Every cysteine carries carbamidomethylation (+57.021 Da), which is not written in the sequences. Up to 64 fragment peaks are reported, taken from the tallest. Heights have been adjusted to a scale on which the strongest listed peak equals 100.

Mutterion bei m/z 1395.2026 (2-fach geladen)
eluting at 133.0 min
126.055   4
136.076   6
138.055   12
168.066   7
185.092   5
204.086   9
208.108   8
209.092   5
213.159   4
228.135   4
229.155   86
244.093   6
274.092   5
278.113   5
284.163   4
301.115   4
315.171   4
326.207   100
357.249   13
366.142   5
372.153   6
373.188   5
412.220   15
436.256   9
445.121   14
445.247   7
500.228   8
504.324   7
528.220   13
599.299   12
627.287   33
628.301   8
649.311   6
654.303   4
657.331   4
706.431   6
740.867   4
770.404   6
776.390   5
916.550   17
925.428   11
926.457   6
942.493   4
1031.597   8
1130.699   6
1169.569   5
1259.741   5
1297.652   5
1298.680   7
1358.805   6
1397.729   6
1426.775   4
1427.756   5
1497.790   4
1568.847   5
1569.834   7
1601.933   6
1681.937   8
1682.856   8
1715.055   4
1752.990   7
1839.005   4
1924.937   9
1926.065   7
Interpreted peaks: 229.155 is y2 +PL | 326.207 is y3 +P | 528.220 is b5 | 627.287 is b6 +V | 925.428 is b9 +PNS | 1924.937 is b19 | 436.256 is y4-H2O | 500.228 is a5 | 599.299 is a6 | 185.092 is internal SP | 228.135 is internal QV | 244.093 is internal DQ | 284.163 is internal PSV | 301.115 is internal GDQ | 315.171 is internal SVQ | 372.153 is internal AGDQ | 373.188 is internal PFQ | 412.220 is internal QPSV | 628.301 is b6 13C
Rank 1: FGGEHVPNSPFQVTALAGDQPSVQPPL
Posterior probability: 0.90
Other candidates: -
Modified residues: none | Monoisotopic mass: 2788.3820 Da | Precursor mass error: +3.1 ppm | Share of listed intensity explained: 54% | Source protein: Filamin-A (FLNA, P21333) | Location: 1726-1752 | Measured neutral mass: 2788.391 Da | Order not fixed by the main ion series: F1-H5, P7-S9, P10-D19, Q20-Q24, P26-L27

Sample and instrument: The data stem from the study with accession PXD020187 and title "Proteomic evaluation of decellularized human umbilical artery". The specimen is from Homo sapiens. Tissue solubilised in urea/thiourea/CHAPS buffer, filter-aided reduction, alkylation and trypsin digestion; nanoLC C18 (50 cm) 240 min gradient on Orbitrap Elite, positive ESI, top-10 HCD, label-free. Sample details: material: umbilical artery; treatment: decellularized (CHAPS then SDS detergent). Proteins were digested with trypsin. The fragmentation method was HCD.